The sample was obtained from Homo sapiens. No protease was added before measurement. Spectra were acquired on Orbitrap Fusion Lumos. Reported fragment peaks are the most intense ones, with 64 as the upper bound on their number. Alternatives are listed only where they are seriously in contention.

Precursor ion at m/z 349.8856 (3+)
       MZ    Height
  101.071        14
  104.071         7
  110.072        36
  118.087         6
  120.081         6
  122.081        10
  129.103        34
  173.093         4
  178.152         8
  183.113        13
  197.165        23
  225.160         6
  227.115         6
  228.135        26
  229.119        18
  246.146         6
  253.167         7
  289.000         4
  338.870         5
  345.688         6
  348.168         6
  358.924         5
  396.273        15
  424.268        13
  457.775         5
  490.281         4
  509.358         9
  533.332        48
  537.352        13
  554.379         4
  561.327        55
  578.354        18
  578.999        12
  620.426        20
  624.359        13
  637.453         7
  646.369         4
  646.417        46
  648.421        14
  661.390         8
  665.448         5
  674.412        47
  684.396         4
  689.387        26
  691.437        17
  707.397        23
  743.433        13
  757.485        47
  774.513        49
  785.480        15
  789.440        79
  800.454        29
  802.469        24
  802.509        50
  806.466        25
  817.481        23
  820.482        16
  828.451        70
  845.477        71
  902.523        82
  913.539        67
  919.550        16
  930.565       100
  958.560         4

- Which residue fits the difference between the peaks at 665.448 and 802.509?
  A residue mass of 137.059, that of histidine (H), matches the observed gap of 137.061.

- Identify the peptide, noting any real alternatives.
  KLPRGIHQV, 99%

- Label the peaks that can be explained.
  101.071 Q immonium, 110.072 H immonium, 118.087 y1, 225.160 b2-NH3, 228.135 y2-H2O, 229.119 y2-NH3, 246.146 y2, 424.268 internal-LPRG, 561.327 internal-PRGIH, 637.453 a6, 648.421 b6-NH3, 665.448 b6, 689.387 internal-PRGIHQ, 774.513 a7, 785.480 b7-NH3, 789.440 y7-NH3, 802.509 b7, 806.466 y7, 902.523 y8-NH3, 913.539 b8-NH3, 919.550 y8, 930.565 b8

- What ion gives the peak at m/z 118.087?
  m/z 118.087 is due to y1, that is, the last residue (V), charge 1+.

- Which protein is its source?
  Transmembrane protein 94 (TMEM94, Q12767), residues 950 to 958.